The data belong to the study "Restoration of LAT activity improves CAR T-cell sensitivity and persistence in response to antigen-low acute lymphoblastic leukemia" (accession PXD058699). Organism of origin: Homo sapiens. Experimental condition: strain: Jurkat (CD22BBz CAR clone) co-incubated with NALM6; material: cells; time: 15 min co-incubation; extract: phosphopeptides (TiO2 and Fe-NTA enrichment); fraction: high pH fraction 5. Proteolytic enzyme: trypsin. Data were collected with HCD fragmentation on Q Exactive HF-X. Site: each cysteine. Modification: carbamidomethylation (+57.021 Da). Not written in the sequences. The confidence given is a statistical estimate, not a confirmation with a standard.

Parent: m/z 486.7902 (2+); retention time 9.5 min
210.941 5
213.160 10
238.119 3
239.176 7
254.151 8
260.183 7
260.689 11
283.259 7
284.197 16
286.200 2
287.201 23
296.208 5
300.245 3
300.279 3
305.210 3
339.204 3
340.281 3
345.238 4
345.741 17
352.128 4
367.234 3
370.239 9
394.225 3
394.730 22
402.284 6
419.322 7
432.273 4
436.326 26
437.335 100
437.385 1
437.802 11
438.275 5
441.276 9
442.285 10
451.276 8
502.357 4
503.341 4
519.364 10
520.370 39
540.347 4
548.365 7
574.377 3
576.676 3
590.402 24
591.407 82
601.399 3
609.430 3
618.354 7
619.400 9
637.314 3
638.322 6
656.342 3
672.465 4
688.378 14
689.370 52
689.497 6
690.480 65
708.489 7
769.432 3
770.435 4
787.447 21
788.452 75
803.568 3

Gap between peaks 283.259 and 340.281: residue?
gap=57.022; residue=glycine (G); residue mass=57.021

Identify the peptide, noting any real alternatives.
ALVAT[+79.9663]PGK[+4.0251]K[+4.0251]
Est. probability: 0.99

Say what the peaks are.
213.160 internal-LV
260.689 y5-H3PO4++
283.259 y2
284.197 b3
287.201 internal-PGK[+4.0251]
296.208 y6-H3PO4++
340.281 y3
345.741 y7-H3PO4++
352.128 internal-VAT[+79.9663]
394.730 y7++
402.284 y8-H3PO4++
419.322 y4-H2O
437.335 y4
437.802 parent-H3PO4++
438.275 b5-H3PO4
451.276 y8++
520.370 y5-H3PO4
591.407 y6-H3PO4
618.354 y5
690.480 y7-H3PO4
770.435 y7-H2O
788.452 y7
803.568 y8-H3PO4

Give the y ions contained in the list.
y2, y3, y4, y5, y7 and y8.

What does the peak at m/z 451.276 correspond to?
It is y8++ at m/z 451.276: the last 8 residues (LVATPGKK), charge 2+.

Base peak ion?
What appears at m/z 437.335 is y4, namely the last 4 residues (PGKK), charge 1+.